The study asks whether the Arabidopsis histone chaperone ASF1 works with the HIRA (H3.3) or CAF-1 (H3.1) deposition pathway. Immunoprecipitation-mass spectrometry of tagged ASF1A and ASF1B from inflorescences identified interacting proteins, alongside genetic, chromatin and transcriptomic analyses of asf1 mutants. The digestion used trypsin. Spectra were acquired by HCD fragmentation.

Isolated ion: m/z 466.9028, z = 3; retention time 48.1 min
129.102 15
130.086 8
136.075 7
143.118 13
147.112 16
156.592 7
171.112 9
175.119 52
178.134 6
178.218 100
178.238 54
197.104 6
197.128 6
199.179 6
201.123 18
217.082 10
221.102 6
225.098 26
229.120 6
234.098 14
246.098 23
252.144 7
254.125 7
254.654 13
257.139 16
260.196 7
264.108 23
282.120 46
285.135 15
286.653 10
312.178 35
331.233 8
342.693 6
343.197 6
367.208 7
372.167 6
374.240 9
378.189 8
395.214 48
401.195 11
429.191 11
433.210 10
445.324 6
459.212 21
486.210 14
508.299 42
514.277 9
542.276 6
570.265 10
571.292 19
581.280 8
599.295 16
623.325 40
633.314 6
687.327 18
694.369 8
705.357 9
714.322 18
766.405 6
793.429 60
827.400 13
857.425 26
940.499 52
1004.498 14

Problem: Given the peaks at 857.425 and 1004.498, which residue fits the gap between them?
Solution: The match is phenylalanine (F): gap 147.073, residue mass 147.068.

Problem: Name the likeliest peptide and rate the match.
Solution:
- LGSHFGIDLM(ox)HR (near certain)

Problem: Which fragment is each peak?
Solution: 143.118 [a2], 156.592 [y2 2+], 171.112 [b2], 175.119 [y1], 254.654 [y4-CH4SO 2+], 264.108 [int GSH-H2O], 282.120 [int GSH], 286.653 [y4 2+], 312.178 [y2], 372.167 [int SHF], 395.214 [y3-CH4SO], 429.191 [int GSHF], 433.210 [int FGID], 459.212 [y3], 508.299 [y4-CH4SO], 514.277 [a5], 542.276 [b5], 571.292 [y9 2+], 581.280 [b6-H2O], 599.295 [b6], 623.325 [y5-CH4SO], 687.327 [y5], 694.369 [b7-H2O], 793.429 [y7-CH4SO], 827.400 [b8], 857.425 [y7], 940.499 [b9], 1004.498 [y8]

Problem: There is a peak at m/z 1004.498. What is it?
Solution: The ion y8 gives the peak at m/z 1004.498; it corresponds to the last 8 residues (FGIDLMHR), charge 1+.